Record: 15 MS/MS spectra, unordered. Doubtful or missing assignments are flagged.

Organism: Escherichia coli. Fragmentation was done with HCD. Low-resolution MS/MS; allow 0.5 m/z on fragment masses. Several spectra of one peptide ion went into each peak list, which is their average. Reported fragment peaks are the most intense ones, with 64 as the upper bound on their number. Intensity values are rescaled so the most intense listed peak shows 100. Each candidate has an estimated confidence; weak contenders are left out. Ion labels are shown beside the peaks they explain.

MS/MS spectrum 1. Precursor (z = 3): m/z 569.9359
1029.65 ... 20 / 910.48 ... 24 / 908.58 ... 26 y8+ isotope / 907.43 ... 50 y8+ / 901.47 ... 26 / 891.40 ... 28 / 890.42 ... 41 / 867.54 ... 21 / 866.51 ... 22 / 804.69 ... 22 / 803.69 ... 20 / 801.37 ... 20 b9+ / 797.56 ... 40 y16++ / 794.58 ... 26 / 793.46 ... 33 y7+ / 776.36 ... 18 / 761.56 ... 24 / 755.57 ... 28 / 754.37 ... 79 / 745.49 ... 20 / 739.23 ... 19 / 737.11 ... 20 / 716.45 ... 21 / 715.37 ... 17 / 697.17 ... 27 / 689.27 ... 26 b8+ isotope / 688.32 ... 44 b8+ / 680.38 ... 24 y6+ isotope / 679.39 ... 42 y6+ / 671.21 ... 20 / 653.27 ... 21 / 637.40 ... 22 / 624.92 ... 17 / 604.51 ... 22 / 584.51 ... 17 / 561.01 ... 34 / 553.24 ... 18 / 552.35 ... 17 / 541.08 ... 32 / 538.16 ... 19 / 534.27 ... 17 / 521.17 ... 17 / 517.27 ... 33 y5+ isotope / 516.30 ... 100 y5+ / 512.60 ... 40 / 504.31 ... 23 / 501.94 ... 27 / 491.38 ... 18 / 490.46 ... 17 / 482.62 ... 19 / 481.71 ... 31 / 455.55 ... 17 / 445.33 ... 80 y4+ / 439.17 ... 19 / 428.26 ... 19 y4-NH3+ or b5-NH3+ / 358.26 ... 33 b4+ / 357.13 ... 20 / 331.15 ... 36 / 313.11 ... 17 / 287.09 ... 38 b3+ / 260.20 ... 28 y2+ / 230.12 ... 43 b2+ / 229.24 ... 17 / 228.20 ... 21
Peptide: NN[+0.9840]GASGADINNYAGQIK (prob. 0.90); N[+0.9840]NGASGADINNYAGQIK (prob. 0.05)
These differ only in where the modification sits.
Mods: deamidation on N2; Protein's organism: Escherichia coli; Order not fixed by the main ion series: S5-D8, G14-Q15, I16-K17

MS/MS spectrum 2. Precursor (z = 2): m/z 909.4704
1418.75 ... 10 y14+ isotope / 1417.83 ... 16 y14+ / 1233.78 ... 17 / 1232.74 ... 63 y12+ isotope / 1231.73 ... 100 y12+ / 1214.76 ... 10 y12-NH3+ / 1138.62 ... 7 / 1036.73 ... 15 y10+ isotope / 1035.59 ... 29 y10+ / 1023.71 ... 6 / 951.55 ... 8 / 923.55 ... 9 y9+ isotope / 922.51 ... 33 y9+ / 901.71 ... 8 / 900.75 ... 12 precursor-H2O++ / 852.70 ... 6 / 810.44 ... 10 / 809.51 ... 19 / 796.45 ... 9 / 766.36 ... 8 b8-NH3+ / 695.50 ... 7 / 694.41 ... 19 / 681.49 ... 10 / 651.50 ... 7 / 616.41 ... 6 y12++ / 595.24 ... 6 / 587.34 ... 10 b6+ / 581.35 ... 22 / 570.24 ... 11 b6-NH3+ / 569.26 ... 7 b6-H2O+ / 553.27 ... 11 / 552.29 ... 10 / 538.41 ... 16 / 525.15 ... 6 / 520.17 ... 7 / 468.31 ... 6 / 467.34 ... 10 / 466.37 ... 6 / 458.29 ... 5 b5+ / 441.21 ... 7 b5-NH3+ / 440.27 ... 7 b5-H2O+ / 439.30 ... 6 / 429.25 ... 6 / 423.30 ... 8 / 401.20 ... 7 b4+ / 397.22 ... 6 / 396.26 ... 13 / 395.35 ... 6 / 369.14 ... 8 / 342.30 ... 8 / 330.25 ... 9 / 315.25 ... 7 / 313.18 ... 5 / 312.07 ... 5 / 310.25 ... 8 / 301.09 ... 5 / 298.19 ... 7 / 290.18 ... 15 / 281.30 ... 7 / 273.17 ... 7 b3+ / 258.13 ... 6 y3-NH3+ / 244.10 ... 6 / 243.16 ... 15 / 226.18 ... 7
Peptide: ASNQGEPVIL[+6.0201]DINADAGK (prob. 0.90)
Mods: a heavy SILAC label on L10; Protein's organism: Escherichia coli; Order not fixed by the main ion series: A1-N3, P7-V8, L10-K18

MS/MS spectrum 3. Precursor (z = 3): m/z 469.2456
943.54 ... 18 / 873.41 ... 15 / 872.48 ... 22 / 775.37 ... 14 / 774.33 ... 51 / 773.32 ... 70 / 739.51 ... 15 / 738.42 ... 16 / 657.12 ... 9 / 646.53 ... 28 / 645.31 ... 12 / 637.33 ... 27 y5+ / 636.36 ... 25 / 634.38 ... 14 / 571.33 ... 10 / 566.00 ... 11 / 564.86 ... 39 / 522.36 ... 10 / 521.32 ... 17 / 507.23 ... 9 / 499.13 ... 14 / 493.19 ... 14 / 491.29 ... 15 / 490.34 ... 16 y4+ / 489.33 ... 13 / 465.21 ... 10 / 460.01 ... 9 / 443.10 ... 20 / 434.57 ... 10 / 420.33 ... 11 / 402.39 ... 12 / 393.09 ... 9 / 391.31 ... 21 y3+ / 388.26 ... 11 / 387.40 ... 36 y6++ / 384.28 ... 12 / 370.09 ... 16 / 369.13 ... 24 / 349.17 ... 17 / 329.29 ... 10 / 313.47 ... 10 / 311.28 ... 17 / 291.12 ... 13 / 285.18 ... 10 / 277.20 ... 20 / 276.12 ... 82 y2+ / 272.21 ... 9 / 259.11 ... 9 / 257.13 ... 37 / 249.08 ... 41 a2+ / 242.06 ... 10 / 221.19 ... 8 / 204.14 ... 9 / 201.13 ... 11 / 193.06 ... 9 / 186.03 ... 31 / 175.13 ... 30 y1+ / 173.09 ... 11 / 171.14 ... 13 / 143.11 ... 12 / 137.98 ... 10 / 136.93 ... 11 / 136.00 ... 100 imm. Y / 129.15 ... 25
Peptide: IYGQAVHFVN[+0.9840]TR (prob. 0.99)
Mods: deamidation on N10; Protein's organism: Escherichia coli; Order not fixed by the main ion series: I1-V6

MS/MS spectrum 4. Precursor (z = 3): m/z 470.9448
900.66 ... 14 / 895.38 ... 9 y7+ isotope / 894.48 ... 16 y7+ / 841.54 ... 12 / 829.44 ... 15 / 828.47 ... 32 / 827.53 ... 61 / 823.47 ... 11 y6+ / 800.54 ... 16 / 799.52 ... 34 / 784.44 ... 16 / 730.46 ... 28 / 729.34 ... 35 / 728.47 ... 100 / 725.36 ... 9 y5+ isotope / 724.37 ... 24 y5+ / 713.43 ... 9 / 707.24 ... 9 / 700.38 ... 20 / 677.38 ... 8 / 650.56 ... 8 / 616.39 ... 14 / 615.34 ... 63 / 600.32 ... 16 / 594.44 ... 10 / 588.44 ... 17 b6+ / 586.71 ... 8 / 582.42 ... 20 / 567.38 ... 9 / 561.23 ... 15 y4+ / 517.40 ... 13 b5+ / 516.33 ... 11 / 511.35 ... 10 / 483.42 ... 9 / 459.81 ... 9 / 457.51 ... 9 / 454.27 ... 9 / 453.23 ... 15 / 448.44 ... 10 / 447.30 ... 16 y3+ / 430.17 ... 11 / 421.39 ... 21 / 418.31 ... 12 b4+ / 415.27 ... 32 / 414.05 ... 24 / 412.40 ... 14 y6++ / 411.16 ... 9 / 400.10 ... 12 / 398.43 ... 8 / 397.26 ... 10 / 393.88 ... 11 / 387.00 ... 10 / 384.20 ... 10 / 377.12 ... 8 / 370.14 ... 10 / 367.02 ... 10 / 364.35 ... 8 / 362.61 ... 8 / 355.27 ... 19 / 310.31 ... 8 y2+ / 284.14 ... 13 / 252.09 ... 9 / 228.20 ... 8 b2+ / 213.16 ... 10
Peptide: KVL[+6.0201]AVAVYNHYK (prob. 0.90)
Mods: a heavy SILAC label on L3; Protein's organism: Escherichia coli; Order not fixed by the main ion series: K1-V2, L3-A4, Y11-K12

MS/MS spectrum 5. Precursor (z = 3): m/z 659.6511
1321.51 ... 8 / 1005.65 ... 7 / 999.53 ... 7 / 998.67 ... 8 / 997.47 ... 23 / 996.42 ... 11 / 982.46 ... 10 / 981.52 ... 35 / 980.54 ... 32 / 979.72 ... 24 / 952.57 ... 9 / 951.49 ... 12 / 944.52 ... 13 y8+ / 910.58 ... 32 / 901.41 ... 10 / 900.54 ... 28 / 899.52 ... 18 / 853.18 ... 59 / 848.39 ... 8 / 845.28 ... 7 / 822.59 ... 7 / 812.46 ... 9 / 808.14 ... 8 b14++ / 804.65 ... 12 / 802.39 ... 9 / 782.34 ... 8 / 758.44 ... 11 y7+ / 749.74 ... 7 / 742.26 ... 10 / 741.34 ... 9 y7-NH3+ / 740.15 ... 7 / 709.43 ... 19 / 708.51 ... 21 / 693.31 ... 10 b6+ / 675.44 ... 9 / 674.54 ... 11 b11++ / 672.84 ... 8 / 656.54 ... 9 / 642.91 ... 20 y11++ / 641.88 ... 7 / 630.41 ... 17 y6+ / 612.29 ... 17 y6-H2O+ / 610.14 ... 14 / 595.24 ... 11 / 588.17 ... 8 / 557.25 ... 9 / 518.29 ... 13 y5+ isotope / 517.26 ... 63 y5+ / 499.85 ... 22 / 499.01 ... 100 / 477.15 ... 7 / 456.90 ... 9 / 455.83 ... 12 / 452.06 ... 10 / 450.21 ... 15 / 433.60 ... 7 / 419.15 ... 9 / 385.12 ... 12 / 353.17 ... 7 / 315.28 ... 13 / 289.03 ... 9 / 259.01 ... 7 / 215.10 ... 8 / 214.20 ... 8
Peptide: N[+0.9840]TTLFDPGWWQLPGSEK (prob. 0.90)
Mods: deamidation on N1; Protein's organism: Escherichia coli; Order not fixed by the main ion series: N1-D6, P7-W9, P13-G14, S15-K17

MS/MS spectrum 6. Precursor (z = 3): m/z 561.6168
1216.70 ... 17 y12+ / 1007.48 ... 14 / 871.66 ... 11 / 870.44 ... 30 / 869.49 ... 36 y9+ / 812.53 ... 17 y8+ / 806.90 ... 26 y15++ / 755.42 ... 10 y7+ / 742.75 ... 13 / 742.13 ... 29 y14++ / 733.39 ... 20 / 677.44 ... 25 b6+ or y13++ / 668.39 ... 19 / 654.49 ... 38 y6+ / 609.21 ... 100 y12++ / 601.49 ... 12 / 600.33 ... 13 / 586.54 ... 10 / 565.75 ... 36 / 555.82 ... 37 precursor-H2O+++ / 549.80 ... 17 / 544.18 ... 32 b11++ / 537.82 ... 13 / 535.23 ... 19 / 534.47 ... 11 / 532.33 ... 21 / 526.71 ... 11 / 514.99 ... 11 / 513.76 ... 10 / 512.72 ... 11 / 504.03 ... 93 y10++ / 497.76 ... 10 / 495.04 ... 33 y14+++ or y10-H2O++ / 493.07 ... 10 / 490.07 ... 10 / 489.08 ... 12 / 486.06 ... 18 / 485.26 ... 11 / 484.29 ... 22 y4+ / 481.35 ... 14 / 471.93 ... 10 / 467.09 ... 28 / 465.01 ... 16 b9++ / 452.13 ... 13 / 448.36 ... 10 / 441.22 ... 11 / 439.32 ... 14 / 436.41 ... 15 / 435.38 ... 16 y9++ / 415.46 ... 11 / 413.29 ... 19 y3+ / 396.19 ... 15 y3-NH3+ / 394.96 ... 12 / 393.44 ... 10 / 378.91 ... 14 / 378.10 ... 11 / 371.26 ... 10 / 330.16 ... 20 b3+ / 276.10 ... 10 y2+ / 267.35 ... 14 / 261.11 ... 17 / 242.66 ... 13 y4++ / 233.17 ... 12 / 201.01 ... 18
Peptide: AEEHPLHGGTGIAHTR (prob. 0.99)
Mods: none; Protein's organism: Escherichia coli; Order not fixed by the main ion series: P5-L6, T15-R16

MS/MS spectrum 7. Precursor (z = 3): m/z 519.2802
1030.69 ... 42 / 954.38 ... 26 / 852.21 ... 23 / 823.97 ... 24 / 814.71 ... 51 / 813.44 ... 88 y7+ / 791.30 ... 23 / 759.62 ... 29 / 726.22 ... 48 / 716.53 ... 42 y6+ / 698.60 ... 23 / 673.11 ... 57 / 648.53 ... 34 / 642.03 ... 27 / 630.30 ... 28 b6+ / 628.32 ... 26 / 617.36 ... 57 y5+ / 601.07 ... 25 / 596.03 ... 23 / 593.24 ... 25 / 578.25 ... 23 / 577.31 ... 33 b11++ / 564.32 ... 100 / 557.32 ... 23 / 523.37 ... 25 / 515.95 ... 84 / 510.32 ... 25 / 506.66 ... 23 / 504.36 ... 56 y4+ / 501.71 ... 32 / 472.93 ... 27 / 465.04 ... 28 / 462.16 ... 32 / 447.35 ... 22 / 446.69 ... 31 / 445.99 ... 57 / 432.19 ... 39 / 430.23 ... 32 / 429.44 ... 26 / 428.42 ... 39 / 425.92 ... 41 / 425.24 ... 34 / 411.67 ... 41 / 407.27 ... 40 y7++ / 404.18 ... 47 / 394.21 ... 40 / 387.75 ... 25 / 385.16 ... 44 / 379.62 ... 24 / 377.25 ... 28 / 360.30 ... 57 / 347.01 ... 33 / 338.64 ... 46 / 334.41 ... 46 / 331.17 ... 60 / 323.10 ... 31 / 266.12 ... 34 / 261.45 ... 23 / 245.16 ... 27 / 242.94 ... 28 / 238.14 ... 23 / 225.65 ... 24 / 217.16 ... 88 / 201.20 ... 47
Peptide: MANQANIPVITLDR (prob. 0.90)
Mods: none; Protein's organism: Escherichia coli; Order not fixed by the main ion series: M1-N6, L12-R14

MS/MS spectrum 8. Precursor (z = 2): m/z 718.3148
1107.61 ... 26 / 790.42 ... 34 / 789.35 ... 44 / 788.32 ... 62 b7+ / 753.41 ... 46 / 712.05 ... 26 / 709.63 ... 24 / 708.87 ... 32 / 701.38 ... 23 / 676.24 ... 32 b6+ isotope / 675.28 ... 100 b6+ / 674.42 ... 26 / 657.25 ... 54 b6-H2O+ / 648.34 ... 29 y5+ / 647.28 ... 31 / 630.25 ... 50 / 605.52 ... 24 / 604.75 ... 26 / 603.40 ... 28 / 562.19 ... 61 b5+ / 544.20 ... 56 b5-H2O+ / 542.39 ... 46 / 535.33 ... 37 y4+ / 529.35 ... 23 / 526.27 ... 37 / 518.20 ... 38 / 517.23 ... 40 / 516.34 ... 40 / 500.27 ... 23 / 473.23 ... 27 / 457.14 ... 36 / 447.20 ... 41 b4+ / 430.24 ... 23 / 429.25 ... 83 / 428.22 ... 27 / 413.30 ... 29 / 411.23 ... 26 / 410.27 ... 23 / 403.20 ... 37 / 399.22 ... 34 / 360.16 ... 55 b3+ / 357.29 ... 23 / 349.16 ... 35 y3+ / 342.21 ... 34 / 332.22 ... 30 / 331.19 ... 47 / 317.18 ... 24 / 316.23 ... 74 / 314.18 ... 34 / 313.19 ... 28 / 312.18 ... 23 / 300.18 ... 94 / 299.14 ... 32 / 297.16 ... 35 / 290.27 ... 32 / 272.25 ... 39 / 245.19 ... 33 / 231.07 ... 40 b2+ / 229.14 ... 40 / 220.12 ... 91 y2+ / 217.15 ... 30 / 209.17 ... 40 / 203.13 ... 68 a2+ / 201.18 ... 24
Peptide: DDESDLILWESN (prob. 0.99)
Mods: none; Protein's organism: Escherichia coli; Order not fixed by the main ion series: S11-N12

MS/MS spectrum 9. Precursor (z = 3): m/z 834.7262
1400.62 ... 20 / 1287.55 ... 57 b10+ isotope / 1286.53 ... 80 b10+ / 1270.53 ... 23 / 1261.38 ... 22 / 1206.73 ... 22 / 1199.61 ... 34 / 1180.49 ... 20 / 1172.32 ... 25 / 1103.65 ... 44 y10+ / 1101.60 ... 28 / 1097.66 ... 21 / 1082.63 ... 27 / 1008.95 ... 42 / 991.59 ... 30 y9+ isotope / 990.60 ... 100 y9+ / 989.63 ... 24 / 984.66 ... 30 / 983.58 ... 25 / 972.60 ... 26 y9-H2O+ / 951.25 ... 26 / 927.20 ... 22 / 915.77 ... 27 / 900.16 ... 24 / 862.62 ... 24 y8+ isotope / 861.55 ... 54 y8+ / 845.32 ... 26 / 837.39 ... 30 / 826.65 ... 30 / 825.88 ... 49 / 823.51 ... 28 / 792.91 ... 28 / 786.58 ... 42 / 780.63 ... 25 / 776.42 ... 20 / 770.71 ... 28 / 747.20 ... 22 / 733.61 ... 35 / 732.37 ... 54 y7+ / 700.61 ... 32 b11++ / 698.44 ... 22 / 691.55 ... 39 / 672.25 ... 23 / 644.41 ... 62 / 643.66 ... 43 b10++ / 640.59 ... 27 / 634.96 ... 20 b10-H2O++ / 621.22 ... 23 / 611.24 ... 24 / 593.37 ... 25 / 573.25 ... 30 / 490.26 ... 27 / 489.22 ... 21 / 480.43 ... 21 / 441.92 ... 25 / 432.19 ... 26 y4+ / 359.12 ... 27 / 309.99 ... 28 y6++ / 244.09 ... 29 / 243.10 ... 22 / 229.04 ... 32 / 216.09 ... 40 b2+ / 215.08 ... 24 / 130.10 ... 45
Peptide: NTLLHEQWC[+45.9877]DLLEENSVDAVK (prob. 0.90)
Mods: methylthio (MMTS) blocking on C9; Protein's organism: Escherichia coli; Order not fixed by the main ion series: N1-T2, L3-D10, S16-V17, D18-K21

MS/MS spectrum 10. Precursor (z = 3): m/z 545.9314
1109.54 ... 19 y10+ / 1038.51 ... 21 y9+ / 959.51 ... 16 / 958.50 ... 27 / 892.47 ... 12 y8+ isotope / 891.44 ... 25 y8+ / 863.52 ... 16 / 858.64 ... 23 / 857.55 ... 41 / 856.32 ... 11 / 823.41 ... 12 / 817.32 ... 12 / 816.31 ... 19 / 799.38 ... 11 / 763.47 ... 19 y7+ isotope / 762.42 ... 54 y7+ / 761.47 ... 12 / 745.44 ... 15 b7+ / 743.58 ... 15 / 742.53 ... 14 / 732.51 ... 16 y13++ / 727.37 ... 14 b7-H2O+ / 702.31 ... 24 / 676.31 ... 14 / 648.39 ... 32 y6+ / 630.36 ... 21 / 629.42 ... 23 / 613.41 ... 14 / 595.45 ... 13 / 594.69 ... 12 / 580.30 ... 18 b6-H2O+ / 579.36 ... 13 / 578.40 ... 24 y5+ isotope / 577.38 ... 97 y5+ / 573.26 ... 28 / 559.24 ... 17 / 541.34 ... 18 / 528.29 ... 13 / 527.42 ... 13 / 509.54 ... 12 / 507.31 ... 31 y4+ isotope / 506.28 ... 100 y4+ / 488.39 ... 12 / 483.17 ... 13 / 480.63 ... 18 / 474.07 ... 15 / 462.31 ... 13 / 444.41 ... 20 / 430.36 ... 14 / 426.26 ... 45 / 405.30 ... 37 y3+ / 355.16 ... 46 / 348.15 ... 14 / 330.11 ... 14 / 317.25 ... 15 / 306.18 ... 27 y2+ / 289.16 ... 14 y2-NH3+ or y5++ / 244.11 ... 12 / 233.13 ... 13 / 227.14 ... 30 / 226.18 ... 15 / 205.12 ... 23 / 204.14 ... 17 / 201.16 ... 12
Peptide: ATPEQAFENAATVMR (prob. 0.99)
Mods: none; Protein's organism: Escherichia coli; Order not fixed by the main ion series: A1-T2, P3-Q5, M14-R15

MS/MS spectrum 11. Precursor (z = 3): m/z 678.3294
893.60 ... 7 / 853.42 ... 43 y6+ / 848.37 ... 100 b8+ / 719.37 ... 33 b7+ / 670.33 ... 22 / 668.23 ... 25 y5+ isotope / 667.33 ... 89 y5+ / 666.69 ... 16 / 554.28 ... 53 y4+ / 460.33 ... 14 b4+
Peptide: GRFVSGDEFANWLNQHR (prob. 0.90)
Mods: none; Protein's organism: Escherichia coli; Order not fixed by the main ion series: G1-V4, S5-D7, F9-N11, N14-R17

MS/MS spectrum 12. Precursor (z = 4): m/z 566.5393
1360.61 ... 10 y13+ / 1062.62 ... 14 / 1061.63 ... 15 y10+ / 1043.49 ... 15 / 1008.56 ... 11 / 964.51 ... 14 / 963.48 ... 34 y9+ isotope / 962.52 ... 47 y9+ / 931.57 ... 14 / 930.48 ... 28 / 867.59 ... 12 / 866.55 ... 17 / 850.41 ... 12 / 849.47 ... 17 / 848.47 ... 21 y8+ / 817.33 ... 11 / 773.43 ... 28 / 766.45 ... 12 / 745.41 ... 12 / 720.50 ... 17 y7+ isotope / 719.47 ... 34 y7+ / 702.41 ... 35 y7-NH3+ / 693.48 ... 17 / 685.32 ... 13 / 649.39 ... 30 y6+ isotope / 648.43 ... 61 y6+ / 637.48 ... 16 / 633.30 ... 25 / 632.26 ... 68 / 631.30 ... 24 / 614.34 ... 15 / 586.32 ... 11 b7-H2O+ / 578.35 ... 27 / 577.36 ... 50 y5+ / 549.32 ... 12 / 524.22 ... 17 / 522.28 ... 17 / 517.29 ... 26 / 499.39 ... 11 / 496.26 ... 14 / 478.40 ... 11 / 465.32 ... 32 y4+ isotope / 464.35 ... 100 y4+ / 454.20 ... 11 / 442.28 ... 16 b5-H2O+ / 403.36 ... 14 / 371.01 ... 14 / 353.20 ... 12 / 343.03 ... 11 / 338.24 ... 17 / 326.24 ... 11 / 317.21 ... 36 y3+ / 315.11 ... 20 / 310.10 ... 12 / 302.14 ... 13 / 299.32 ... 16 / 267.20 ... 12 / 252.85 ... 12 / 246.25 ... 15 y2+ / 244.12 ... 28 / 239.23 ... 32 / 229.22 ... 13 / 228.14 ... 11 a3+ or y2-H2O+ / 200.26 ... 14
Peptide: GTPGFSGADLAN[+0.9840]LVNEAALFAAR (prob. 0.65); GTPGFSGADLANLVN[+0.9840]EAALFAAR (prob. 0.25)
These differ only in where the modification sits.
Protein's organism: Escherichia coli

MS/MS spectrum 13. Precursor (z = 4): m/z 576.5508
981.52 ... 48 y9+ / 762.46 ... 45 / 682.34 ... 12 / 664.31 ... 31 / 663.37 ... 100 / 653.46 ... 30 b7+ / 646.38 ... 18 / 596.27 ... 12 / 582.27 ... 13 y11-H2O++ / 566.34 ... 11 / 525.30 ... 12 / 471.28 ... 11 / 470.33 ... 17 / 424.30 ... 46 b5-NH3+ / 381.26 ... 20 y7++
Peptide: QVAAALVQAGNVAEGYVN[+0.9840]GMLAR (prob. 0.55)

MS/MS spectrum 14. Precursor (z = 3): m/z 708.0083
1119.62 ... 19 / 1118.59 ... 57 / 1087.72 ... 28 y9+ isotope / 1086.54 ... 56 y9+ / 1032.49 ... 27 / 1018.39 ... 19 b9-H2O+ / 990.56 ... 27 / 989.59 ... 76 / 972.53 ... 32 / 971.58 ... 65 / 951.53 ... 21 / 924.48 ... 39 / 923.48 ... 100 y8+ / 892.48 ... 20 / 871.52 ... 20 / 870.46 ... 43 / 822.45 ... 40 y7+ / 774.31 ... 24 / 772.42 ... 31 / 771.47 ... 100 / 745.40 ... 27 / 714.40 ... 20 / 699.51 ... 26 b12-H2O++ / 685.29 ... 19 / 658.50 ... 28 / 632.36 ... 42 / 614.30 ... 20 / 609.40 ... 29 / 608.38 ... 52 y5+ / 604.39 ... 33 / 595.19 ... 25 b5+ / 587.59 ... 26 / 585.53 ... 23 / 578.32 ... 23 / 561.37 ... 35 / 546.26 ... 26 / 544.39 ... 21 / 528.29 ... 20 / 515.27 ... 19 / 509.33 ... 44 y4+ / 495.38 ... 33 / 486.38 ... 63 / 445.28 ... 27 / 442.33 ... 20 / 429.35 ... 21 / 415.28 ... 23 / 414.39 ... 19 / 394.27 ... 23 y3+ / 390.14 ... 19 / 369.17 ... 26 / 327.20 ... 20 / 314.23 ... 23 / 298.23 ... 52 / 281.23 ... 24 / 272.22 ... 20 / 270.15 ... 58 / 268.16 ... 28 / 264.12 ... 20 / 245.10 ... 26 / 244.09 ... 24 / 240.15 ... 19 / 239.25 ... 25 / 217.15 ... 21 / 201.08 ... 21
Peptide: GMDQYAEQLYTDVVDL[+6.0201]QK (prob. 0.90)
Mods: a heavy SILAC label on L16; Protein's organism: Escherichia coli; Order not fixed by the main ion series: G1-Y5, A6-L9, D12-V13, L16-K18

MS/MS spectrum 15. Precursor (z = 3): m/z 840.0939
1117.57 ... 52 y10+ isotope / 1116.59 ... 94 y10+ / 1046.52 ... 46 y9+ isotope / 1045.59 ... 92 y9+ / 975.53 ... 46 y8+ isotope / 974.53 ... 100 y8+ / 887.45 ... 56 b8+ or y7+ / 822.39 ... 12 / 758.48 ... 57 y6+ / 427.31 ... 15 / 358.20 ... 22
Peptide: Q[-17.0265]LNENSFAITTSLAASEIEDLIR (prob. 0.60)